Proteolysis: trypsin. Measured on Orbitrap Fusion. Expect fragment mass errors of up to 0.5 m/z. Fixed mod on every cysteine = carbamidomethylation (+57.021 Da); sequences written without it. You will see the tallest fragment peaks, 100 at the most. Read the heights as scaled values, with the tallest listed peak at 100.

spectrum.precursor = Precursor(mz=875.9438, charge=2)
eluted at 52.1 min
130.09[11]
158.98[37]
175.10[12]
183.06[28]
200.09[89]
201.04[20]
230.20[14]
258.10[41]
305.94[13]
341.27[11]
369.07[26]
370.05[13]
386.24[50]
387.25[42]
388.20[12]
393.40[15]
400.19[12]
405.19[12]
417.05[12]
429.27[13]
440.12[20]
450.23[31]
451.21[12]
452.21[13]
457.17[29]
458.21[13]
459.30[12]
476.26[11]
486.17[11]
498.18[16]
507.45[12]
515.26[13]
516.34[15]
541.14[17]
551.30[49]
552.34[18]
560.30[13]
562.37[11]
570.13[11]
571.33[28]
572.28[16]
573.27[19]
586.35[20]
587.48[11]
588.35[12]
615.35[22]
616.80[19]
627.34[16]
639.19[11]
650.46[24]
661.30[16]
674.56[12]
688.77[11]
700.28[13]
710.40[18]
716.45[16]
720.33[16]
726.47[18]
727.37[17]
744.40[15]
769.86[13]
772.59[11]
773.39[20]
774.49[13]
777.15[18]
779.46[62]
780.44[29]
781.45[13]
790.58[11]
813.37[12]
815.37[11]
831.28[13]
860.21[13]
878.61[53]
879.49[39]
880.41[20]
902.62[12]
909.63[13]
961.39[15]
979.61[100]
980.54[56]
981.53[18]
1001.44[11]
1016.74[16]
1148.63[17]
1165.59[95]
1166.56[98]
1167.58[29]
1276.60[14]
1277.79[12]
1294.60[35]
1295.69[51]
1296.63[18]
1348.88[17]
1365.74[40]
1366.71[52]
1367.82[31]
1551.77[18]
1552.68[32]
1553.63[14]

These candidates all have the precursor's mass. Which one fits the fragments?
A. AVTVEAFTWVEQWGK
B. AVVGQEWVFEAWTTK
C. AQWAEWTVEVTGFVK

C, namely AQWAEWTVEVTGFVK. Count the b and y ions that match: 2 for A, 5 for B and 17 for C.

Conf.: 99%
Peak assignments:
450.23 y4
551.30 y5
650.46 y6
779.46 y7
878.61 y8
979.61 y9
1165.59 y10
1294.60 y11
1365.74 y12
1551.77 y13
200.09 b2
386.24 b3
457.17 b4
586.35 b5
130.09 y1-NH3
1148.63 y10-NH3
1276.60 y11-H2O
183.06 b2-NH3
369.07 b3-NH3
429.27 a4
744.40 a6
158.98 imm. W
451.21 y4 M+1
552.34 y5 M+1
780.44 y7 M+1
879.49 y8 M+1
980.54 y9 M+1
1277.79 y11-H2O M+1